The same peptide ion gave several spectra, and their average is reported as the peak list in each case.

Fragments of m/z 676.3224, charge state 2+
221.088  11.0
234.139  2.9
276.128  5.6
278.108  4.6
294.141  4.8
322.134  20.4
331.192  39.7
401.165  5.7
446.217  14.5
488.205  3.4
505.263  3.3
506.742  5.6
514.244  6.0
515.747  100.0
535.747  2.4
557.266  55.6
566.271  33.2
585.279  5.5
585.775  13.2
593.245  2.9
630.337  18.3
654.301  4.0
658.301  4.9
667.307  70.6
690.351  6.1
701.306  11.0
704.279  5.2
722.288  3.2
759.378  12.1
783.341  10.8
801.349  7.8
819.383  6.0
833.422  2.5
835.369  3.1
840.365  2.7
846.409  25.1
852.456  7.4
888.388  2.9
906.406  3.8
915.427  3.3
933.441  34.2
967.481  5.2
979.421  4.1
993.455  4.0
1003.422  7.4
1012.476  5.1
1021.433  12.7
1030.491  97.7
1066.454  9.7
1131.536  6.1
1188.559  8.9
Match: YGTPSSELADPSK
Conf.: 99%
Mods: none
Bonds covered: 11 of 12
Residues the ladder does not order: S12-K13
Matched peaks: 515.747 y10(2+) | 1030.491 y10 | 667.307 precursor-18(2+) | 557.266 y11-18(2+) | 331.192 y3 | 933.441 y9 | 566.271 y11(2+) | 846.409 y8 | 322.134 b3 | 630.337 y6 | 446.217 y4 | 585.775 y12-18(2+) | 1021.433 b10 | 759.378 y7 | 221.088 b2 | 1188.559 y12 | 1003.422 b10-18 | 1131.536 y11 | 514.244 internal PSSEL | 401.165 internal PSSE | 506.742 y10-18(2+) | 585.279 internal PSSELA | 704.279 b7-18 | 1012.476 y10-18 | 294.141 a3 | 906.406 b9 | 488.205 b5-18 | 915.427 y9-18 | 722.288 b7 | 835.369 b8 | 888.388 b9-18 | 234.139 y2 | 593.245 b6

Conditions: Biological source: Zea mays. Fragmentation mode: CID.